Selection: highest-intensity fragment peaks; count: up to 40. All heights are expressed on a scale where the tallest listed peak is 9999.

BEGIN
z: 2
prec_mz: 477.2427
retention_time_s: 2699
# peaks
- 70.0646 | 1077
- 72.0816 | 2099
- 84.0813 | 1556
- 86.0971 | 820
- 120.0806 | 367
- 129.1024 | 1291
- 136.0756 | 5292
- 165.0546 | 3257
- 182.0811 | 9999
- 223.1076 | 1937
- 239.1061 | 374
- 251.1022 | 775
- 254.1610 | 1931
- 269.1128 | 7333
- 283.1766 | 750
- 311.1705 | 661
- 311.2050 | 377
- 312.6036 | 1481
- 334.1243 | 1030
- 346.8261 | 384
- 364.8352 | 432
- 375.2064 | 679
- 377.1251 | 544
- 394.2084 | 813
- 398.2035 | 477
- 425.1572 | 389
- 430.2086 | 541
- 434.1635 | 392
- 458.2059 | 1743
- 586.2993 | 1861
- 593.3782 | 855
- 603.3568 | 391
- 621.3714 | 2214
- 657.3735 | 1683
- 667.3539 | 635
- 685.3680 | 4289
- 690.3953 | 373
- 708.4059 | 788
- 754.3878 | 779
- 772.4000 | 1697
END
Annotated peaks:
182.0811: y1
269.1128: y2
375.2064: b3
586.2993: b6
685.3680: b7
772.4000: b8
251.1022: y2-H2O
311.2050: b3-CH4SO
621.3714: b7-CH4SO
667.3539: b7-H2O
708.4059: b8-CH4SO
754.3878: b8-H2O
657.3735: a7
311.1705: int. GPGV
70.0646: imm(P)
72.0816: imm(V)
84.0813: imm(K-NH3)
136.0756: imm(Y)
Proposed peptides:
* KVM[+15.9949]GPGVSY: confident, 99%
Elemental formula: C42H68N10O13S
Precursor mass error: +2.1 ppm
Backbone bonds with an ion: 4 of 8
Protein: SHC-transforming protein 1 (SHC1, P29353)
Position in protein: 154-162
Neutral mass: 952.471 Da

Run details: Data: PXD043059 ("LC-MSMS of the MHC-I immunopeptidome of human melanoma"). Sample origin: Homo sapiens. Sample conditions: extract: MHC class I immunoprecipitated peptides. Digestion: none; peptides measured without protease treatment. Instrument for these spectra: orbitrap.